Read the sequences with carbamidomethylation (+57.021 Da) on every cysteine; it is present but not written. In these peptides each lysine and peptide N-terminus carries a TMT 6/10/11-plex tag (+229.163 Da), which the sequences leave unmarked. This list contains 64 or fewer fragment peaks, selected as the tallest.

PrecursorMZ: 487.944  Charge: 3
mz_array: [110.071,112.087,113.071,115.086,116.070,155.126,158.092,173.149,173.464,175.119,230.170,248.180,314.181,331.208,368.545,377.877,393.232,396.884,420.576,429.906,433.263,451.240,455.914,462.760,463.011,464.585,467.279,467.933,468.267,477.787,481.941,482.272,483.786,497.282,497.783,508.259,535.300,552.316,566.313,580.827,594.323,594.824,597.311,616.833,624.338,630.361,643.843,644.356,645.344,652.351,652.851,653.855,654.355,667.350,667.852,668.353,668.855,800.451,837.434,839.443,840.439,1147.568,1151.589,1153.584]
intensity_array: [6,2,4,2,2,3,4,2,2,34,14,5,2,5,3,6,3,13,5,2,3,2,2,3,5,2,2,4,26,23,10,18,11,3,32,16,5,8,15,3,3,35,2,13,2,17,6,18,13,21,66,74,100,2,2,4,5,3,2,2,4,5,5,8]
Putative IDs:
1) YDKEHGVR 0.99
Chemical formula: C59[13C]8H106N16[15N]2O18 | Explained intensity: 38% | Bonds covered: 7 of 7 | Protein match: Phosphomannomutase (CTHT_0053830, G0SBJ8) | Position in protein: 159-166
Fragment matches:
594.824 b(6)²⁺
175.119 y(1)
497.783 b(4)²⁺
468.267 y(4)
477.787 y(6)²⁺
644.356 b(7)²⁺
482.272 precursor-NH3³⁺
508.259 b(2)
566.313 b(5)²⁺
230.170 tag ion
481.941 precursor-H2O³⁺
110.071 imm(H)
535.300 y(7)²⁺
331.208 y(3)
158.092 y(1)-NH3
433.263 b(3)²⁺
393.232 b(1)
112.087 imm(R-NH3)
314.181 y(3)-NH3
597.311 y(5)
451.240 y(4)-NH3

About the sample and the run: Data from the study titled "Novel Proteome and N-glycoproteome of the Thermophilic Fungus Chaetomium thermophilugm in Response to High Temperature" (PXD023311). The specimen is from Thermochaetoides thermophila. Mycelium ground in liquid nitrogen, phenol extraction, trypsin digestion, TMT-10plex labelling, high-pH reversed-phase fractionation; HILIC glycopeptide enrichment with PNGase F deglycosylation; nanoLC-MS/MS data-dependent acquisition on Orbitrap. Proteins were subjected to digestion with trypsin. Spectra were acquired by HCD fragmentation; the instrument was Q Exactive Plus.